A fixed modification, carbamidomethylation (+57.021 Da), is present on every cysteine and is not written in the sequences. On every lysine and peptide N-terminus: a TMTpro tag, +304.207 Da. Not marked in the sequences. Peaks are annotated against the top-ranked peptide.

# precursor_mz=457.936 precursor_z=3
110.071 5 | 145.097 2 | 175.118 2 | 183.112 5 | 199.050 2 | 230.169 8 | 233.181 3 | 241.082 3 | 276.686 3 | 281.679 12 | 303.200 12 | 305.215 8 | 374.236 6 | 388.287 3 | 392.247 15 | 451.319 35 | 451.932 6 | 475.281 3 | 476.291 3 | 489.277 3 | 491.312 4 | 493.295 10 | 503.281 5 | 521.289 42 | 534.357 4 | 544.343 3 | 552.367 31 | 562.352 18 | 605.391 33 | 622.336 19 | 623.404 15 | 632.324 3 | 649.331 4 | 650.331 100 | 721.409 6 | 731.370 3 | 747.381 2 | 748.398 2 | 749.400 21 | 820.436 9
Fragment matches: 451.319 [y_1 +K]; 552.367 [y_2 +T]; 276.686 [y_2++]; 623.404 [y_3 +A]; 392.247 [b_1 +S]; 521.289 [b_2 +E]; 650.331 [b_3 +E]; 749.400 [b_4 +V]; 820.436 [b_5 +A]; 534.357 [y_2-H2O]; 605.391 [y_3-H2O]; 303.200 [y_3-H2O++]; 503.281 [b_2-H2O]; 632.324 [b_3-H2O]; 493.295 [a_2]; 622.336 [a_3]; 721.409 [a_4]; 451.932 [p-H2O+++]; 305.215 [cleaved tag]
Peptide: SEEVATK (99%)
Calculated monoisotopic mass: 1370.7902 Da; Bond coverage: 6 of 6; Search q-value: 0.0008; Protein match: Neurofilament medium polypeptide (NEFM, P07197); Observed mass: 1370.786 Da; Stretches of unproven order: none

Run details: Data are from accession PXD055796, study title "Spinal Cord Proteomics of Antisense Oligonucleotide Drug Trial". The analysed material came from Homo sapiens. Experimental condition: run type: fraction series; material: spinal cord tissue; extract: high-pH reversed-phase peptide fraction; fraction: 58. Proteolytic enzyme: trypsin. Instrument = Orbitrap Astral; fragmentation = HCD.